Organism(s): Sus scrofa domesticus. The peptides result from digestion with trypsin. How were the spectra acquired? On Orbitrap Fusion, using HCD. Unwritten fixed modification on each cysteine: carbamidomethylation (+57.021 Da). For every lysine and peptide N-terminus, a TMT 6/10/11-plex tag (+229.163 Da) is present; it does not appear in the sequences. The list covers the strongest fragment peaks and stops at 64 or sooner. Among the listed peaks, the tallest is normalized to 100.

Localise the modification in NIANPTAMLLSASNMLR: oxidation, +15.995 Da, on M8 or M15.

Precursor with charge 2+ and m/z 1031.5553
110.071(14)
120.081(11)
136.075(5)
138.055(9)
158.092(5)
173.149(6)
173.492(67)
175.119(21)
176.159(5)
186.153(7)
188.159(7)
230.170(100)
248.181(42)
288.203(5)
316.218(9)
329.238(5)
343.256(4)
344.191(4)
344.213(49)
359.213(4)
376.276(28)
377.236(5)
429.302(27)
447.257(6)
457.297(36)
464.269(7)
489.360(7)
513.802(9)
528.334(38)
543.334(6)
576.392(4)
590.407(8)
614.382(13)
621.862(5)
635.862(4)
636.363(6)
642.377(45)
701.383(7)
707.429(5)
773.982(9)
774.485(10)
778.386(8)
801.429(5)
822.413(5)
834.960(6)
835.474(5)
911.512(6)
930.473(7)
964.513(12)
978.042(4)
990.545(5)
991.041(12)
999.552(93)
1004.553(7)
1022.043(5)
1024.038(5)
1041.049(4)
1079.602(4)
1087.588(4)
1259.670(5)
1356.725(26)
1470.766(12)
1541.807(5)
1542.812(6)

Placement on M8 fits y(7) at 778.386 and y(9) at 1004.553; placement on M15 does not. The site is M8, that is, NIANPTAM[+15.9949]LLSASNMLR.

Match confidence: 0.99
Assigned peaks:
mz,ion
175.12,y(1)
288.20,y(2)
778.39,y(7)
1004.55,y(9)
344.21,b(1)
457.30,b(2)
528.33,b(3)
642.38,b(4)
911.51,b(7)
158.09,y(1)-17
1087.59,y(10)-64
1259.67,y(12)-64
1356.73,y(13)-64
1470.77,y(14)-64
1541.81,y(15)-64
316.22,a(1)
429.30,a(2)
614.38,a(4)
999.55,precursor-64^2+
230.17,tag ion
1542.81,y(15)-64 M+1